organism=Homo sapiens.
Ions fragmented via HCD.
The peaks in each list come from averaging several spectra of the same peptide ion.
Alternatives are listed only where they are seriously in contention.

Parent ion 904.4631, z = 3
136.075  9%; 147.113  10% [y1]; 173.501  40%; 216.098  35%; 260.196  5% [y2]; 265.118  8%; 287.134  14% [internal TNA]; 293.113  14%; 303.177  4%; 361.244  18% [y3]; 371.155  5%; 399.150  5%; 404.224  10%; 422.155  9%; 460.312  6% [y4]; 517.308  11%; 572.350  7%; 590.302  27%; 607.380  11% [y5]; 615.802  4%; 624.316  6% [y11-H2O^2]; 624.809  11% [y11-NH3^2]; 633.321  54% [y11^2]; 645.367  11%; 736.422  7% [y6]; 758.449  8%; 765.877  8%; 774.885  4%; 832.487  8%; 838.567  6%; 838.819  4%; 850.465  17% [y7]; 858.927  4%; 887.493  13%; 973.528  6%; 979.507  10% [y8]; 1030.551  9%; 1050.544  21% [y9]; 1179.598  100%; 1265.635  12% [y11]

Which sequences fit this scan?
{"RNKYEDEINKRTNAENEFVTIK": "99%"}

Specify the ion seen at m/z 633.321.
The identity of the m/z 633.321 peak is y11^2: the last 11 residues (TNAENEFVTIK), charge 2+.